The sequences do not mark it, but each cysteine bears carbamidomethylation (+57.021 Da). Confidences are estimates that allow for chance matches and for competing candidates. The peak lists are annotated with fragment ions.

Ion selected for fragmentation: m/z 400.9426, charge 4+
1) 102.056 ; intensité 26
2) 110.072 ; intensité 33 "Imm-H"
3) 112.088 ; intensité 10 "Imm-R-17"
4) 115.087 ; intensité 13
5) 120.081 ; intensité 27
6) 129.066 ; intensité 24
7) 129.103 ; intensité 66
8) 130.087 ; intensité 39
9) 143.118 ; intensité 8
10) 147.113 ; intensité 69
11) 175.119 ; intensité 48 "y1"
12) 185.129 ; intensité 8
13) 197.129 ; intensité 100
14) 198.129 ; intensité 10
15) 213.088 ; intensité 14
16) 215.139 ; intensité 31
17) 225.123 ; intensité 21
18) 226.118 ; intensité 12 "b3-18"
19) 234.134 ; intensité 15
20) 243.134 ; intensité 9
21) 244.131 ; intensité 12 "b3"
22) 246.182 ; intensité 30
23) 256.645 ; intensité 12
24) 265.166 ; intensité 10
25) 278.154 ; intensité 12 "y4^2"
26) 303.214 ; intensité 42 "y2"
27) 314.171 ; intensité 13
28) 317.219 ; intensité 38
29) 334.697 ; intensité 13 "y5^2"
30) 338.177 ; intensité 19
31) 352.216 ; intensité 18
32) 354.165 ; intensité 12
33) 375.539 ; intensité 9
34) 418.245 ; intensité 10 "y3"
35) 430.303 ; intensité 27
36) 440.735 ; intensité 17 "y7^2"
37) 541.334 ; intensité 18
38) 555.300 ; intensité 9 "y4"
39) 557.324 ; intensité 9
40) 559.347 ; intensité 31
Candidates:
- SGVAT[+79.9663]PQPDLHDKR, moderate
- S[+79.9663]GVATPQPDLHDKR, very low
Too few site-determining ions to place the modification firmly.
Organism: Neurospora crassa
Precursor neutral mass: 1599.741 Da

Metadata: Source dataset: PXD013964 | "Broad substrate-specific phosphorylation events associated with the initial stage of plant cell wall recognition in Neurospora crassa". The sample was prepared from Neurospora crassa. Sample details: strain: FGSC 2489; genotype: wild type; medium: Vogel's salts, pre-grown on 2% sucrose; treatment: D-glucose; dose: 2 mM; time: 2 minute; extract: IMAC phosphopeptide enrichment. Protease used: trypsin. The peptides were measured on Q Exactive.